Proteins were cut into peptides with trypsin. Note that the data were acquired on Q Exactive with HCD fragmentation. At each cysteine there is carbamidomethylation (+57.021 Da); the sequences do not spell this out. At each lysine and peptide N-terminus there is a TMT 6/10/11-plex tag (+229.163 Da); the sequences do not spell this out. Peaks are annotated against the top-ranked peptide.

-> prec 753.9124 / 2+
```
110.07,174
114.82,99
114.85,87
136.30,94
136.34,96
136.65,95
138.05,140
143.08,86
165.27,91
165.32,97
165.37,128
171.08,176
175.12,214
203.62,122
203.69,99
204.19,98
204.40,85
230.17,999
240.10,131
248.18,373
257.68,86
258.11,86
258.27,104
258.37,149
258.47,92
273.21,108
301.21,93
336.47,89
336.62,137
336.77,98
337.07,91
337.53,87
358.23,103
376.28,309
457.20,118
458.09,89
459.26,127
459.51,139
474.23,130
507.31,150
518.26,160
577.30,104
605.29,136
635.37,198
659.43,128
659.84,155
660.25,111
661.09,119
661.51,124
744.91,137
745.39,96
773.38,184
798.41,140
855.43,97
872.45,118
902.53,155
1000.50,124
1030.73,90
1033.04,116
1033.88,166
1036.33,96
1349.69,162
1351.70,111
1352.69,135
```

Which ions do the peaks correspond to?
{"y1": 376.28, "y2": 507.31, "y3": 635.37, "y6": 902.53, "b1": 301.21, "b2": 358.23, "b3": 518.26, "b4": 605.29, "b6": 773.38, "b7": 872.45, "b8": 1000.50, "a1": 273.21, "a4": 577.30, "a6": 745.39, "precursor-H2O^2+": 744.91, "intact tag": 230.17}

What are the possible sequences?
AGCSPAVQMK (confidence 99%)